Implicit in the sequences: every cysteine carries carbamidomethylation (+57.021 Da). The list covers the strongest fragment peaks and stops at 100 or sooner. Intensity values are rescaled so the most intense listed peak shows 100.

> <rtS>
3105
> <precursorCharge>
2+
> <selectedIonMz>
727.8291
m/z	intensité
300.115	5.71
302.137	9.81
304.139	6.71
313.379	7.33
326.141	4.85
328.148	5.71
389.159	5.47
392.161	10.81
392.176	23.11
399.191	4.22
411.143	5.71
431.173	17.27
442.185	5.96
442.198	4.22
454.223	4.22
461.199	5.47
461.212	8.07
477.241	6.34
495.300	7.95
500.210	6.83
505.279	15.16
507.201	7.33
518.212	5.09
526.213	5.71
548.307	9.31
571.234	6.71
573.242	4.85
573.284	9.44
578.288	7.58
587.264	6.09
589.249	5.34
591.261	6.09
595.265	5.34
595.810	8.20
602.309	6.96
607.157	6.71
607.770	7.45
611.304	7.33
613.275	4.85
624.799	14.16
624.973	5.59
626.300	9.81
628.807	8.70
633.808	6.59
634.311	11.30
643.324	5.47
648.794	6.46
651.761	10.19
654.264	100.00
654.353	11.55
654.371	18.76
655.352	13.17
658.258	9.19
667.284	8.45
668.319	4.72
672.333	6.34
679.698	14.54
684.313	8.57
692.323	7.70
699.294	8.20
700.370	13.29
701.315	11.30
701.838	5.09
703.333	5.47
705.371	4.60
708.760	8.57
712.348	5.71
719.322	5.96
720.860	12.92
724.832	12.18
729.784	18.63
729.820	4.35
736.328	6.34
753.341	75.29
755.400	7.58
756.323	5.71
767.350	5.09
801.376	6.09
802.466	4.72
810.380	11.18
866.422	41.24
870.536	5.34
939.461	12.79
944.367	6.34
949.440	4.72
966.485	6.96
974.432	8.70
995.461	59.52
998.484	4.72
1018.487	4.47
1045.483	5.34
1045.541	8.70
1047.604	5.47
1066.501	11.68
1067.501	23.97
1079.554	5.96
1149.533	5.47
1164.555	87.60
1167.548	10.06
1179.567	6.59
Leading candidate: ASETAELVFDGCR
Certainty: 0.99
Molecular formula: C60H95N17O23S; Mass error: -4.9 ppm; Backbone bonds with an ion: 10 of 12; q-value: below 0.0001; From protein: Cyclohex-1-ene-1-carbonyl-CoA dehydrogenase (SAMN05444388_11358, A0A1M5U932); Residues whose order the peaks leave open: G11-R13
Labelled peaks:
654.264	y5
753.341	y6
995.461	y8
866.422	y7
392.176	y3
1066.501	y9
1167.548	y10
302.137	ETA internal
684.313	b7-H2O
692.323	y12++
507.201	y4
571.234	b6-H2O
648.794	y11++
719.322	prec-NH3++
1149.533	y10-H2O
589.249	b6
1045.483	b10-H2O
442.198	b5-H2O

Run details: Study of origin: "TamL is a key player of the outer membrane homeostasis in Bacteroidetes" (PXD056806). The sample comes from Flavobacterium johnsoniae. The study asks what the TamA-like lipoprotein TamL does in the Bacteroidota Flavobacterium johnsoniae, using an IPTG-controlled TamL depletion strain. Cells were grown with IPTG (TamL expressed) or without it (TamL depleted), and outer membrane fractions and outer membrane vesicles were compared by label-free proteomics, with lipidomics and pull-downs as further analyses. Sample conditions: medium: CYE medium. The digest was prepared with trypsin. Instrument for these spectra: timsTOF Pro.